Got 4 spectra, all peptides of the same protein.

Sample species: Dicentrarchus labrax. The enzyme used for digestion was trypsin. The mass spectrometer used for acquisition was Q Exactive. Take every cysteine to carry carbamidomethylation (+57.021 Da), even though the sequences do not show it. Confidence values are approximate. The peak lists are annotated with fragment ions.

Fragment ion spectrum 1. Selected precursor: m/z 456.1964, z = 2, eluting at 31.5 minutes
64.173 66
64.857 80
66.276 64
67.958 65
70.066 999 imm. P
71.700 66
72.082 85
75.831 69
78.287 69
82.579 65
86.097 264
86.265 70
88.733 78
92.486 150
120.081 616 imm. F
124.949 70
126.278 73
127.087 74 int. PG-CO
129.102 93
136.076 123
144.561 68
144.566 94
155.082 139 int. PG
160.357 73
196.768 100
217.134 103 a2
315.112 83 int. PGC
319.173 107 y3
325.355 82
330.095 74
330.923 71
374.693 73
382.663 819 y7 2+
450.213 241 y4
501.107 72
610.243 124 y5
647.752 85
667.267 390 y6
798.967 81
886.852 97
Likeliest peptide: FPGCMSGR
Estimated probability: 99%
Other contenders: none

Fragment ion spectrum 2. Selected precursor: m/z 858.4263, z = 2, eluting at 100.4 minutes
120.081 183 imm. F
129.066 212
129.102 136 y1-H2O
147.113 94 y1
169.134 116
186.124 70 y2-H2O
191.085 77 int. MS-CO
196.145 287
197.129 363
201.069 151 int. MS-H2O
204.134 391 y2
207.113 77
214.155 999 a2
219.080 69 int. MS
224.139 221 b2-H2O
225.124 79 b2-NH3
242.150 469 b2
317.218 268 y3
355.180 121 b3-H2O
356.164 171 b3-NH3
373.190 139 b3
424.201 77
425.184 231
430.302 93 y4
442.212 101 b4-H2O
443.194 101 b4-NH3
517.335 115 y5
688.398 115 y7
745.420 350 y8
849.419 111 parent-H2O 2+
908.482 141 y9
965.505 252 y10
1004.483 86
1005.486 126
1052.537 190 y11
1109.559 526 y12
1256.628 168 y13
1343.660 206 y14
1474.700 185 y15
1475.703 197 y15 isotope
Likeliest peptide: QIMSFGSGYGGNSLLGK
Estimated probability: 99%
Other contenders: none

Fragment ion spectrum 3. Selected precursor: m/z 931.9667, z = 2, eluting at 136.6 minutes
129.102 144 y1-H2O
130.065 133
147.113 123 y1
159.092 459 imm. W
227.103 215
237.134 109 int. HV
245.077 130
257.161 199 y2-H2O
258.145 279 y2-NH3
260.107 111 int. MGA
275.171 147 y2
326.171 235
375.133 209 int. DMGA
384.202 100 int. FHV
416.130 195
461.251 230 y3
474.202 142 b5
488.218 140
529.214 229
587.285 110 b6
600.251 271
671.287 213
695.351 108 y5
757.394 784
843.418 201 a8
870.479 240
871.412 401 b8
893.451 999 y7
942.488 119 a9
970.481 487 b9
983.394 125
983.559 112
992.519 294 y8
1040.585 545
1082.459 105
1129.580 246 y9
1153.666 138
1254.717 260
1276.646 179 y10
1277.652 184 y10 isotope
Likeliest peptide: VDMGALFHVPTSFWQK
Estimated probability: 99%
Other contenders: none
Likely also present: LGLPEVTLGLLPAAGGTQR/2 at m/z 932.04, with 757.394 y8, 870.479 y9, 983.559 y10, 1040.585 y11, 1153.666 y12, 1254.717 y13

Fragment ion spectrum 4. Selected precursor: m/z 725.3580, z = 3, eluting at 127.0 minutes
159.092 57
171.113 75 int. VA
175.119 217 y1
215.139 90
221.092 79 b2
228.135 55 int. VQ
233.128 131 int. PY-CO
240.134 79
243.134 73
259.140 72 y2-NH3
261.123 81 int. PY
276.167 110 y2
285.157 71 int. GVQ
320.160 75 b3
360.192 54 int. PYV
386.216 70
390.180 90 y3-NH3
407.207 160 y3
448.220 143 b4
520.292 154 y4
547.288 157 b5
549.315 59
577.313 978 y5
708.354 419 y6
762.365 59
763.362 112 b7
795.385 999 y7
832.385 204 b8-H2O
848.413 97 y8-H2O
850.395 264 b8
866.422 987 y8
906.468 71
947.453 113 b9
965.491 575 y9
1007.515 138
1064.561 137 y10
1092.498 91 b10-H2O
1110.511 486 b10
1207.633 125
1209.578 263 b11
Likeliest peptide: YGVQVTDSPYVVASMGIMTR
Estimated probability: 99%
Other contenders: none

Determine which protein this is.
phosphoenolpyruvate carboxykinase (GTP) (pck2, A0A8C4DW15).

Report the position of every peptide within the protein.
FPGCMSGR (159-166), YGVQVTDSPYVVASMGIMTR (185-204), QIMSFGSGYGGNSLLGK (257-273), VDMGALFHVPTSFWQK (606-621).

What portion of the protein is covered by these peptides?
Coverage: 61 of 655 residues, 9%.